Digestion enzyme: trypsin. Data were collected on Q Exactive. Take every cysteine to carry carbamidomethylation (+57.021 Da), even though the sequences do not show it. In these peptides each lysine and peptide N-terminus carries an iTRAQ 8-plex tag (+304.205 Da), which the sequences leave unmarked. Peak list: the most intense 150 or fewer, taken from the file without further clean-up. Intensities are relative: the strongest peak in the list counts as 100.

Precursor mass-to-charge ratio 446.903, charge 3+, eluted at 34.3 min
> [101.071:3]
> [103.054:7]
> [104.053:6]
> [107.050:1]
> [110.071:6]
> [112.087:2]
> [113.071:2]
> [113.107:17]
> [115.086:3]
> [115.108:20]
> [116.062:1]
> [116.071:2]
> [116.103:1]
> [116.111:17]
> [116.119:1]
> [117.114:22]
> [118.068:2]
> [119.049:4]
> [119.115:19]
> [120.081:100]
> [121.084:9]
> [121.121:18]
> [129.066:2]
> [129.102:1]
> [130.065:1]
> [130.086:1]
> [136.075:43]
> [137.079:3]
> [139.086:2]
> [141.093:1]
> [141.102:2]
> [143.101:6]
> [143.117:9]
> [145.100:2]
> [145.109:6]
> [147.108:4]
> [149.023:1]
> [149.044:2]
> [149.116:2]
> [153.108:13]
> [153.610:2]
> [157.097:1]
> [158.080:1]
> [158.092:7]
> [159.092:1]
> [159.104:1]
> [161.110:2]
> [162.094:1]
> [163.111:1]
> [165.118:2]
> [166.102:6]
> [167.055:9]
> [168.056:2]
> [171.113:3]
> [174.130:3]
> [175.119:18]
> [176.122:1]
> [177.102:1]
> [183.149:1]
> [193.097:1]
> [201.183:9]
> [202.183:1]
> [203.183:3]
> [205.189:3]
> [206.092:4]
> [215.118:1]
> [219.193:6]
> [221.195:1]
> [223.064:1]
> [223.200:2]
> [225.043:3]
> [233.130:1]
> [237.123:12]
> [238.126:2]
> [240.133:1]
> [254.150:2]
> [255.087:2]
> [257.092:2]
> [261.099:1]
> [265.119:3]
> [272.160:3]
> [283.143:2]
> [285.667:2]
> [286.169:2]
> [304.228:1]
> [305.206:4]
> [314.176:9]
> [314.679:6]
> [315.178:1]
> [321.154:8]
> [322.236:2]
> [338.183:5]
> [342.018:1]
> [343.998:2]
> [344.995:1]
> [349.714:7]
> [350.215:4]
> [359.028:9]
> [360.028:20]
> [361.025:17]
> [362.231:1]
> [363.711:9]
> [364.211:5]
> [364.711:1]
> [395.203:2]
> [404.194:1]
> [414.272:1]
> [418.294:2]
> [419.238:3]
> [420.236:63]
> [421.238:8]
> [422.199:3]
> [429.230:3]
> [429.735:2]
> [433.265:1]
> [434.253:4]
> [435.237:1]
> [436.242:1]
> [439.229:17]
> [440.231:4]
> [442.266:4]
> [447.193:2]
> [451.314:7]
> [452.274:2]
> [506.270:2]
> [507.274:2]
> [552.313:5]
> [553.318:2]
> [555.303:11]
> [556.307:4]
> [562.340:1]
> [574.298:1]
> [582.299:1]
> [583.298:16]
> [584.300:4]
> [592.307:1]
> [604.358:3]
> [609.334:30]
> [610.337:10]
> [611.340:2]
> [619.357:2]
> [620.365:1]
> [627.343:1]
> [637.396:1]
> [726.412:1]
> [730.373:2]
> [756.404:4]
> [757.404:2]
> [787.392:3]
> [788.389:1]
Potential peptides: {"DYFGLTYR": 0.99}
Mods: only the fixed ones | Bond coverage: 7 of 7 | Neutral mass: 1337.687 Da | Residues whose order the peaks leave open: none
Peak labels: 175.12 y1 | 338.18 y2 | 439.23 y3 | 552.31 y4 | 609.33 y5 | 756.40 y6 | 420.24 b1 | 583.30 b2 | 730.37 b3 | 787.39 b4 | 158.09 y1-NH3 | 321.15 y2-NH3 | 422.20 y3-NH3 | 592.31 y5-NH3 | 555.30 a2 | 143.12 int. GL-CO | 171.11 int. GL | 237.12 int. TY-CO | 254.15 int. GLT-H2O | 265.12 int. TY | 272.16 int. GLT | 112.09 imm(R-NH3) | 136.08 imm(Y) | 113.11 reporter | 115.11 reporter | 116.10 reporter | 116.11 reporter | 116.12 reporter | 117.11 reporter | 119.12 reporter | 121.12 reporter | 137.08 imm(Y) iso1 | 176.12 y1 iso1 | 238.13 int. TY-CO iso1 | 421.24 b1 iso1 | 440.23 y3 iso1 | 553.32 y4 iso1 | 556.31 a2 iso1 | 584.30 b2 iso1 | 610.34 y5 iso1 | 611.34 y5 iso2 | 757.40 y6 iso1 | 788.39 b4 iso1